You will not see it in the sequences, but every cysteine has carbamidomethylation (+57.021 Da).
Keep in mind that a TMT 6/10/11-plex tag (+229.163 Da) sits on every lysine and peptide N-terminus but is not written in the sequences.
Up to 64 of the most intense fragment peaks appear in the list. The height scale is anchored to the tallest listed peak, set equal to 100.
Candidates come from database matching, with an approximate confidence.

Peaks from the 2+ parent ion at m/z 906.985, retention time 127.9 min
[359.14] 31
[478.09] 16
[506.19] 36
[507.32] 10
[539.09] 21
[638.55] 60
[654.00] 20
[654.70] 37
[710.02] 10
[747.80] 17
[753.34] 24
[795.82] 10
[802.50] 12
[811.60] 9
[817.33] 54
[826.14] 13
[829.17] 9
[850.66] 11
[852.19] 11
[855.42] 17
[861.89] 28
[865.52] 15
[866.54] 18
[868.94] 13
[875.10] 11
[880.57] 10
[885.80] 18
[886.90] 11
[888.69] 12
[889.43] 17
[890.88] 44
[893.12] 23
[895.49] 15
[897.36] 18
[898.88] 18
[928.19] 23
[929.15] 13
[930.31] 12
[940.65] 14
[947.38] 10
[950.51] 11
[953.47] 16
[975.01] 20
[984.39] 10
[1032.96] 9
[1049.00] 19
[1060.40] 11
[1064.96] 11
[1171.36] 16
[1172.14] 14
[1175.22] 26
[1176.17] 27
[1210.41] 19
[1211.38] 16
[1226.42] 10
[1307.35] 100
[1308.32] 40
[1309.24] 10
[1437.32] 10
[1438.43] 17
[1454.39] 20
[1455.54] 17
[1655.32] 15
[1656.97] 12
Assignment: EFPPCSIDVYK
Confidence: secure, 99%
Chemical formula: C78[13C]8H131N15[15N]2O23S
Share of listed intensity explained: 42%
Cleavages seen: 8 of 10
Taxon: Mus musculus
Fragment matches: 1307.35 y9, 638.55 y3, 1308.32 y9 M+1, 654.70 y9^2, 506.19 b2, 359.14 b1, 1175.22 b8, 753.34 y4, 539.09 y2, 1454.39 y10, 1210.41 y8, 866.54 y5, 1455.54 y10 M+1, 478.09 a2, 953.47 y6, 1211.38 y8 M+1, 1060.40 b7, 507.32 b2 M+1, 947.38 b6

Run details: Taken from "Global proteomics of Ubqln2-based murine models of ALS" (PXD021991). Species listed for the study: Homo sapiens and Mus musculus. Sample conditions: material: hippocampus; tmt channels: Ubqln2 knockout and wild type littermates mixed; method: TMT10-plex SPS-MS3, Orbitrap Fusion; fraction: 6. Enzyme: trypsin. Fragment ions were generated by CID. Fragment m/z values are accurate only to about 0.5.